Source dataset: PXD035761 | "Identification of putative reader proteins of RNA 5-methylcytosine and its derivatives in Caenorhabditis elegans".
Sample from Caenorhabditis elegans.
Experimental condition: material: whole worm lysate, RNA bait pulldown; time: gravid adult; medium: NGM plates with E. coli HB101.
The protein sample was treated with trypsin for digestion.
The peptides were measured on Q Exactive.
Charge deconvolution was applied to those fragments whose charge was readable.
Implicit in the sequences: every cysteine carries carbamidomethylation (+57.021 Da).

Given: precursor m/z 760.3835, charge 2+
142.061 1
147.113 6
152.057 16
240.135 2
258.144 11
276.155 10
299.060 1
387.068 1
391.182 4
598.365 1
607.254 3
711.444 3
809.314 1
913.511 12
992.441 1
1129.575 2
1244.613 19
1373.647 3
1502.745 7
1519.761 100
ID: RGAVTLISDSEDEK
Probability correct: 0.90
Mods: none; Chemical formula: C62H106N18O26; Intensity explained: 85%; Backbone bonds with an ion: 6 of 13; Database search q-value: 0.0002; From protein: Transcriptional regulator ATRX homolog (xnp-1, Q9U7E0); Order not shown by the fragments: R1-L6, S8-D9, S10-E11
Peak annotations:
147.113: y1
276.155: y2
391.182: y3
607.254: y5
809.314: y7
598.365: b6
711.444: b7
913.511: b9
1129.575: b11
1244.613: b12
1373.647: b13
258.144: y2-H2O
1519.761: parent